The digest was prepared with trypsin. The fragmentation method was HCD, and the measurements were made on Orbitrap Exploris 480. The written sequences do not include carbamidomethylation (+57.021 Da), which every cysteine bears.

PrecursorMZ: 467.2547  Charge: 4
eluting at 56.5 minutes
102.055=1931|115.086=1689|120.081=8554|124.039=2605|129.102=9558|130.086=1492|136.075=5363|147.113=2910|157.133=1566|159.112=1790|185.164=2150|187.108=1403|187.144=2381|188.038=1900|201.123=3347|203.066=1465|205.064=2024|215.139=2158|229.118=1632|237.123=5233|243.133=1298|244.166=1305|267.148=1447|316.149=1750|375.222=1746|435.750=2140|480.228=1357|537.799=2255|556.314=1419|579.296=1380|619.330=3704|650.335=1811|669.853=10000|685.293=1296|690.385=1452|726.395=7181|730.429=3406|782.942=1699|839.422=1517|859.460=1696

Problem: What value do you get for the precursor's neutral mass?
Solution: The calculation (m/z − 1.00728) × 4 returns 1864.990 Da.

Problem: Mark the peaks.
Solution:
  147.113 y1
  859.460 y7
  537.799 y9²⁺
  619.330 y10²⁺
  669.853 y11²⁺
  726.395 y12²⁺
  782.942 y13²⁺
  187.108 b2
  129.102 y1-H2O
  130.086 y1-NH3
  159.112 a2
  316.149 int(SDI)
  102.055 imm E
  136.075 imm Y

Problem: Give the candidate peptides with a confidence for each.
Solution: VSDIITYSKEEANRLK
Confidence in the match: 0.99